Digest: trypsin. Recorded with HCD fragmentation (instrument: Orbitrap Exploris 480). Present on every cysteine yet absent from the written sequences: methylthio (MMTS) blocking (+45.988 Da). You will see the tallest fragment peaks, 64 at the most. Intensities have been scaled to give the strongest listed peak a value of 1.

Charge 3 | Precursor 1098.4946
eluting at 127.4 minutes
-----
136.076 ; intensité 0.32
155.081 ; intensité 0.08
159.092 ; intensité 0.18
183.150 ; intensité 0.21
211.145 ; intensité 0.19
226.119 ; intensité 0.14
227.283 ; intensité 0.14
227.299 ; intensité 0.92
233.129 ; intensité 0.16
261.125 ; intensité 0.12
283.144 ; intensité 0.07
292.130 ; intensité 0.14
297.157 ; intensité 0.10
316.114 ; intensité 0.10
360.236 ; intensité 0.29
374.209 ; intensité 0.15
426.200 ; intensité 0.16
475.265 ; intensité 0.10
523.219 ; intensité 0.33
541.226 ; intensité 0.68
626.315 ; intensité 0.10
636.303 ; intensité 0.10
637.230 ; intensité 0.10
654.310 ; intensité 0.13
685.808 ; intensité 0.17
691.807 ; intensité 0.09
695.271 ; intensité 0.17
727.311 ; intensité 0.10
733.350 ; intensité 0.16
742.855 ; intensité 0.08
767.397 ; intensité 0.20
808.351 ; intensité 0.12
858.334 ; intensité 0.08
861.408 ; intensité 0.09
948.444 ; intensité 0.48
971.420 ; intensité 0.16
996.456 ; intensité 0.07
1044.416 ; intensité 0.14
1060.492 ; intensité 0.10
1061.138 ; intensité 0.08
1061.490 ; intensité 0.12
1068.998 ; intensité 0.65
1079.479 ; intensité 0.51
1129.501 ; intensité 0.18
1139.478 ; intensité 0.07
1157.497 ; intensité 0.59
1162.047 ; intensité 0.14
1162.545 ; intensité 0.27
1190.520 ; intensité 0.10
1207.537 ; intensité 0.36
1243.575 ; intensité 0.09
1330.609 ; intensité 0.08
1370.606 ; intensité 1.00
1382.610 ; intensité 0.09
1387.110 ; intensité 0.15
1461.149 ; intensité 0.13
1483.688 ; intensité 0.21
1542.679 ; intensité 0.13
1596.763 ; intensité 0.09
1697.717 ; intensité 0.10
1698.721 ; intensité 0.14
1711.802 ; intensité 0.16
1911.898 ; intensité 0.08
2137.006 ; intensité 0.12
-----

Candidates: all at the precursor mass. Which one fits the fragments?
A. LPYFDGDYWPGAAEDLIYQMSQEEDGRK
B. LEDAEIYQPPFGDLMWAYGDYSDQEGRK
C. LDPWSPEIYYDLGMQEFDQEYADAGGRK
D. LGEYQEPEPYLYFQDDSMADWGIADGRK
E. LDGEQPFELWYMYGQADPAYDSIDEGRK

Candidate A. Counting the matched b and y ions gives 26 for A, 1 for B, 1 for C, 2 for D and 1 for E.

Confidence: very strong
Interpreted peaks: 136.076 (Imm-Y), 155.081 (internal PG), 159.092 (Imm-W), 183.150 (a2), 211.145 (b2), 226.119 (internal PGA), 233.129 (internal PY-CO), 261.125 (internal PY), 292.130 (internal YQ), 297.157 (internal PGAA), 316.114 (internal AED), 360.236 (y3), 374.209 (b3), 426.200 (internal PGAAE), 475.265 (y4), 523.219 (internal PYFD), 541.226 (internal PGAAED), 636.303 (b5), 685.808 (y11++), 695.271 (internal PYFDGD), 733.350 (y6), 808.351 (b7), 861.408 (y7), 948.444 (y8), 971.420 (b8), 1060.492 (y19-NH3++), 1068.998 (y19++), 1079.479 (y9), 1129.501 (a9), 1139.478 (b9-H2O), 1157.497 (b9), 1162.047 (y20++), 1162.545 (y20++ isotope), 1190.520 (y10-NH3), 1207.537 (y10), 1243.575 (y21++), 1370.606 (y11), 1382.610 (b12), 1387.110 (y24++), 1483.688 (y12), 1596.763 (y13), 1697.717 (b15), 1698.721 (b15 isotope), 1711.802 (y14), 1911.898 (y16), 2137.006 (y19)